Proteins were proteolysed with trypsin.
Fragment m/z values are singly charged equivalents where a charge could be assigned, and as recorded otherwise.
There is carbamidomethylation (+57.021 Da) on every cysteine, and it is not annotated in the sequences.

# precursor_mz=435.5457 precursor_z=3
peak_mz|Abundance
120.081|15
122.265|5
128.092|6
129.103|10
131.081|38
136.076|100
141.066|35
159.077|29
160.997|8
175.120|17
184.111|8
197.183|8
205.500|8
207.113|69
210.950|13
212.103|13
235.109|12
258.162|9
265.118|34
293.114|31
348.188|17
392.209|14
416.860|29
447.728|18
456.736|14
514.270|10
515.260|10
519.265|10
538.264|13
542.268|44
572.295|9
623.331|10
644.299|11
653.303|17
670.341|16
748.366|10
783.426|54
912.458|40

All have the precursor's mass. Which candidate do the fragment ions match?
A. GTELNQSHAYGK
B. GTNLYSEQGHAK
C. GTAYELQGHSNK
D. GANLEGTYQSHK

Answer: C, GTAYELQGHSNK. Looking at matched b and y ions, we get 1 for A, 1 for B, 9 for C and 1 for D.

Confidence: 0.99
Ions assigned: y1-H2O (129.103); y2++ (131.081); Y immonium (136.076); b2-H2O (141.066); b2 (159.077); internal AY-CO (207.113); b3-H2O (212.103); internal AY (235.109); internal YE-CO (265.118); internal YE (293.114); y3 (348.188); y7++ (392.209); y8-H2O++ (447.728); y8++ (456.736); y9++ (538.264); y5 (542.268); y6-NH3 (653.303); y7 (783.426); y8 (912.458)